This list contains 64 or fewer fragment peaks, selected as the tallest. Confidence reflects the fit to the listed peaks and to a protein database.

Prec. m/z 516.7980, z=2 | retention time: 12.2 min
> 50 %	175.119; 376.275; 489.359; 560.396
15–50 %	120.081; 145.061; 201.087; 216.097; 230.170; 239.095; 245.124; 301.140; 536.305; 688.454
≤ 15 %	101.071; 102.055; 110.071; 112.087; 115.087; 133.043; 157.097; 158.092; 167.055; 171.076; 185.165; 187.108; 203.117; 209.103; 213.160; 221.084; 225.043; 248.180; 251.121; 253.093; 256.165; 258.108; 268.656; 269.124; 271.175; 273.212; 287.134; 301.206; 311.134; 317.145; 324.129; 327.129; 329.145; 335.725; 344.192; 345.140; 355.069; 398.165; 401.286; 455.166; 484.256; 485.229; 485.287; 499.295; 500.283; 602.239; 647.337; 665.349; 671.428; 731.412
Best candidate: SGAEQALK(+229.16) (0.99)
PTMs: a TMT 6/10/11-plex tag on K8 | Calculated mass: 1031.5814 Da | Error: +0.0 ppm | Intensity explained: 43% | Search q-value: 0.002 | Protein: Universal stress protein (DQK91_10400, A0A6P1ZH92) | Position in protein: 79-86 | Protein's organism: Oceanidesulfovibrio marinus | Order taken from the database: S1-G2
What each peak is: 376.275 = y1 | 489.359 = y2 | 560.396 = y3 | 216.097 = b3 | 230.170 = cleaved tag | 688.454 = y4 | 145.061 = b2 | 345.140 = b4 | 102.055 = E immonium | 258.108 = int. GAE | 671.428 = y4-NH3 | 327.129 = b4-H2O | 311.134 = int. AEQ-H2O | 329.145 = int. AEQ | 317.145 = a4 | 101.071 = Q immonium

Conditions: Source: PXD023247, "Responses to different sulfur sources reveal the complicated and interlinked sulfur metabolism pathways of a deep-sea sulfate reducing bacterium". The sample was obtained from Oceanidesulfovibrio marinus. Sample details: run type: fraction series; strain: CS1; material: cells. Digestion was done with trypsin. Acquisition: HCD on Q Exactive Plus.